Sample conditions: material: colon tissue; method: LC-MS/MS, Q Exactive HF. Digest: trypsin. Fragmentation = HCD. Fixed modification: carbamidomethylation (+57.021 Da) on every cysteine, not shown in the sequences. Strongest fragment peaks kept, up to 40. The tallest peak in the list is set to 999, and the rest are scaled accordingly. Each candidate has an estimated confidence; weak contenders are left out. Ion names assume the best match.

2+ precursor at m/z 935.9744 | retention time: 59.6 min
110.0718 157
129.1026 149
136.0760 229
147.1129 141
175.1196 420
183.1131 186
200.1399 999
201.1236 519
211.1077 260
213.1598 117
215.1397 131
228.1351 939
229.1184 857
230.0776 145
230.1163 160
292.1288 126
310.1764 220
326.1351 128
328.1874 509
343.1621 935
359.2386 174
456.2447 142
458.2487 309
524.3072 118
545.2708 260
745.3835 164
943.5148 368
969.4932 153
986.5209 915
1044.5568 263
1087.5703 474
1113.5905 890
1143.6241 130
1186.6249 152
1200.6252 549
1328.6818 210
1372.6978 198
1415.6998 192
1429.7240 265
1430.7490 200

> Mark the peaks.
175.1196 y1 | 183.1131 int VT-H2O | 200.1399 a2 | 201.1236 int VT | 211.1077 b2-NH3 | 228.1351 b2 | 229.1184 int ID | 230.0776 int ND | 326.1351 b3-NH3 | 343.1621 b3 | 359.2386 y3 | 456.2447 b4 | 969.4932 y8-NH3 | 986.5209 y8 | 1087.5703 y9 | 1186.6249 y10 | 1415.6998 y12

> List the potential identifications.
NIDINDVTPNCR(cit)VALR
Conf.: 0.98

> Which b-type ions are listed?
b2, b3 and b4.